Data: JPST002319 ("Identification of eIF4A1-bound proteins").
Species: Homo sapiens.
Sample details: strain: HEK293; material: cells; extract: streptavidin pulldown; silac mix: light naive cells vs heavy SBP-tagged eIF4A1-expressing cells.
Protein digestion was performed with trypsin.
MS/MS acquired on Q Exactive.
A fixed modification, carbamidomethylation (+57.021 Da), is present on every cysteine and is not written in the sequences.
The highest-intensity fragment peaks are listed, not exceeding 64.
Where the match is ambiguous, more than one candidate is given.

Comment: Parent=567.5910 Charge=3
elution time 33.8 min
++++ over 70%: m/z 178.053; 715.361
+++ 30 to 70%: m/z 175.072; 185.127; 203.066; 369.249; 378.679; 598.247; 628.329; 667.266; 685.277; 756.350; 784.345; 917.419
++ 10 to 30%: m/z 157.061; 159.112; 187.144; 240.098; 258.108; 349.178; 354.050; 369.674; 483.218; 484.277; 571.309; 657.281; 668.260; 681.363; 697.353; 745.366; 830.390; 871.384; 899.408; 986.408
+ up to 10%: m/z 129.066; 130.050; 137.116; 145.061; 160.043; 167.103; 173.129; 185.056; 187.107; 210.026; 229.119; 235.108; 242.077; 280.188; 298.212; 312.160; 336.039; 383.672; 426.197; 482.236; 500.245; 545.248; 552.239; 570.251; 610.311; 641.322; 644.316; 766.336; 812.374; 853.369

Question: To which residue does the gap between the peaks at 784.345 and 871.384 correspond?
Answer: The interval measures 87.039 and matches serine (S), residue mass 87.032.

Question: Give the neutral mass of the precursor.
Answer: Subtract 1.00728 from the m/z and multiply the result by 3: 1699.751 Da.

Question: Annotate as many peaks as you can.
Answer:
145.061 int SG
159.112 int SV-CO
175.072 a2
185.056 b2-H2O
185.127 y1
187.107 int SV
203.066 b2
242.077 b3-H2O
298.212 y2
349.178 y7-H2O^2
369.249 y3
383.672 b8-H2O^2
426.197 b4
483.218 b5
484.277 y4
570.251 a6
571.309 y5
598.247 b6
628.329 y6
657.281 a7
667.266 b7-H2O
685.277 b7
697.353 y7-H2O
715.361 y7
756.350 a8
766.336 b8-H2O
784.345 b8
812.374 y8-H2O
830.390 y8
853.369 b9-H2O
871.384 b9
899.408 y9-H2O
917.419 y9
986.408 b10

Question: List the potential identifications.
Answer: DSGR(+10.01)GDSVSDSGSDALR(+10.01)
Chance of being right: 0.99
Next best: none

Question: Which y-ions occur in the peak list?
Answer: y1, y2, y3, y4, y5, y6, y7, y8 and y9.

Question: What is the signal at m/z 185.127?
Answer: Ion: y1. m/z: 185.127. Corresponds to the last residue (R), charge 1+.

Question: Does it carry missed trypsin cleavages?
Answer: None.